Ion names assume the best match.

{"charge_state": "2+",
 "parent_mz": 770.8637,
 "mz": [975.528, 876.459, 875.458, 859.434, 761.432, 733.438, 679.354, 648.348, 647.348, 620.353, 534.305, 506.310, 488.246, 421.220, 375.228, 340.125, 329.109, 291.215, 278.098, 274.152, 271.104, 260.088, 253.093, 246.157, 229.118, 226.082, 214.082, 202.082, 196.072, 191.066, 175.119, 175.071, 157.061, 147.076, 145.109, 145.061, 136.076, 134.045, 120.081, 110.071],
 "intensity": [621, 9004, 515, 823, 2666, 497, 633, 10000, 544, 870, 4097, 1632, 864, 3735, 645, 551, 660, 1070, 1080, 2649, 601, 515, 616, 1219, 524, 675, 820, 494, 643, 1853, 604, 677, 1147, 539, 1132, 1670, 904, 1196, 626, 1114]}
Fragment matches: 134.045 y1, 191.066 y2, 278.098 y3, 274.152 b1, 421.220 b2, 534.305 b3, 648.348 b4, 761.432 b5, 876.459 b6, 975.528 b7, 260.088 y3-H2O, 859.434 b6-NH3, 246.157 a1, 506.310 a3, 620.353 a4, 733.438 a5, 145.061 internal GS, 147.076 internal SS-CO, 157.061 internal SS-H2O, 175.071 internal SS, 202.082 internal GGS, 229.118 internal ID, 120.081 immonium F, 145.109 intact tag
Likeliest peptide: [+144.1021]-EFLNIDVGGSSSGD
Estimated confidence: 99%
PTMs: an iTRAQ 4-plex tag on the N-terminus | Chemical formula: C62[13C]3H101N16[15N]O26 | Share of listed intensity explained: 81% | Residues whose order the peaks leave open: G8-S11

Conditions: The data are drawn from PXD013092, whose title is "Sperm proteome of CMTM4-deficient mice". The biological source of the sample is Mus musculus. enzyme=trypsin. MS instrument: Q Exactive.